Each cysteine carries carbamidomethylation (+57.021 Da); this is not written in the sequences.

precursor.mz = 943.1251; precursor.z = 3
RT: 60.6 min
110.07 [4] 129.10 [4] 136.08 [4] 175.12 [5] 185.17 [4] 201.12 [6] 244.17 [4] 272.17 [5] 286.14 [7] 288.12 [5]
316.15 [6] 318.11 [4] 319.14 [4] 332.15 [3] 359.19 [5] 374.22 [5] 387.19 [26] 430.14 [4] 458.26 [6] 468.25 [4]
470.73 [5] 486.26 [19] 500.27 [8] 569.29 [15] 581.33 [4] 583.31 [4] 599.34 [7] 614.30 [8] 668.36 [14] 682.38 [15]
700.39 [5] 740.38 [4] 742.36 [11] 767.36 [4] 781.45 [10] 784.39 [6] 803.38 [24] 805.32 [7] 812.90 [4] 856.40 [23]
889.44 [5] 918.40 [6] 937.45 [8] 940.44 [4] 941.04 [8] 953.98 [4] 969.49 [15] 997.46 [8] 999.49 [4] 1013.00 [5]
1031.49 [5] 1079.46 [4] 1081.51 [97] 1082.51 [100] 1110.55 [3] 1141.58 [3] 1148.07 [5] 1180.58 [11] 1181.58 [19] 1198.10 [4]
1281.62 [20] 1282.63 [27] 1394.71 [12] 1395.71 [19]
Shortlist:
1) DLGFNMDKVNVN[Deamidated]GGAIALGHPVGASGCR (moderate, 75%)
2) DLGFNMDKVN[Deamidated]VNGGAIALGHPVGASGCR (very low, 10%)
Too few site-determining ions to place the modification firmly.
Ions assigned (top candidate): 175.12 (y(1)) | 803.38 (y(8)) | 940.44 (y(9)) | 470.73 (y(9)++) | 997.46 (y(10)) | 1110.55 (y(11)) | 1181.58 (y(12)) | 740.38 (y(16)++) | 953.98 (y(20)++) | 1198.10 (y(24)++) | 286.14 (b(3)) | 767.36 (b(15)++) | 1013.00 (b(20)++) | 201.12 (a(2)) | 937.45 (precursor-NH3+++) | 110.07 (immonium H)

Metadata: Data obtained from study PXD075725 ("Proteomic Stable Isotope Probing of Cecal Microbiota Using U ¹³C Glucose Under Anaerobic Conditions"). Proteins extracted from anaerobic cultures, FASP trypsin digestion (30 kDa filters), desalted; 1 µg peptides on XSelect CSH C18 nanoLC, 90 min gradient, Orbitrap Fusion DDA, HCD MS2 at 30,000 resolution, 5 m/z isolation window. Recorded for this sample: organism: mouse cecal microbiota; treatment: 100% U-13C glucose labelling; medium: deoxygenated M9 medium with 0.3 g/L sodium thioglycolate; setting: anaerobic incubation. Peptides were generated by digestion with trypsin. The instrument in this experiment was Orbitrap Fusion Lumos; ions were fragmented by HCD.